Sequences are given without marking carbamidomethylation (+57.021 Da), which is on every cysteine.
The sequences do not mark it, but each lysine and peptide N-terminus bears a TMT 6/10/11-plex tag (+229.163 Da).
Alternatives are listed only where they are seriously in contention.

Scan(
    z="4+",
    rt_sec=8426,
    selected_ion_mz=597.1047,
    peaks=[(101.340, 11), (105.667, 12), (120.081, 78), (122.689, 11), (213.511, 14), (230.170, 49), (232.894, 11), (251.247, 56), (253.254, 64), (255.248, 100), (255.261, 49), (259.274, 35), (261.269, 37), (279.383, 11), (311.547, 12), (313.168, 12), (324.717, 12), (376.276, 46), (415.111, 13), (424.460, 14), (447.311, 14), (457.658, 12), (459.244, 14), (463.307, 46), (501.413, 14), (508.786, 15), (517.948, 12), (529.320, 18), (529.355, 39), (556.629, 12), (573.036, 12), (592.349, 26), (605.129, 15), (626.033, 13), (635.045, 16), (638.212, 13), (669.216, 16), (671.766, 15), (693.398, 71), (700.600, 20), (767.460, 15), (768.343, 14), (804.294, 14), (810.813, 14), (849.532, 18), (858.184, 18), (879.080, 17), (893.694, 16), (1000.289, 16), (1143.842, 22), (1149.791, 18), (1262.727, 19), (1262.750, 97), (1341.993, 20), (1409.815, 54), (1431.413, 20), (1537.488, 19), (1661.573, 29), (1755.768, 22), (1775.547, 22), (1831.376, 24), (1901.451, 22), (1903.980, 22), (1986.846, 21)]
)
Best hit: KLYQAEAFVAITESK (confidence 90%)
Modified residues: only the fixed ones
Elemental formula: C102[13C]12H184N21[15N]3O30
Calculated monoisotopic mass: 2384.3924 Da
Precursor mass error: -1.1 ppm
Bonds covered: 6 of 14
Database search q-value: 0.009
From protein: Vitellogenin domain-containing protein (MGAL_10B068583, A0A8B6DJL7)
Organism: Mytilus galloprovincialis
Annotation: 120.081 [immonium F] | 230.170 [cleaved tag] | 376.276 [y1] | 463.307 [y2] | 592.349 [y3] | 693.398 [y4] | 1262.750 [b7] | 1409.815 [b8]

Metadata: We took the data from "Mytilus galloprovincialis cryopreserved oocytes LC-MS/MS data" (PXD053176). Source species: Mytilus galloprovincialis. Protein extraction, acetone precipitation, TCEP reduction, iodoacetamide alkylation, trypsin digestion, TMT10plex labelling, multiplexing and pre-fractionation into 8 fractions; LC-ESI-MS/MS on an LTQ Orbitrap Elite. Conditions of this sample: material: oocytes; multiplexed conditions: seawater control, DMSO 1.5 M, ethylene glycol 1.5 M, each cryoprotectant with flash freezing or monitored slow freezing; fraction: 6. The proteins were cleaved with trypsin. The instrument in this experiment was LTQ Orbitrap Elite.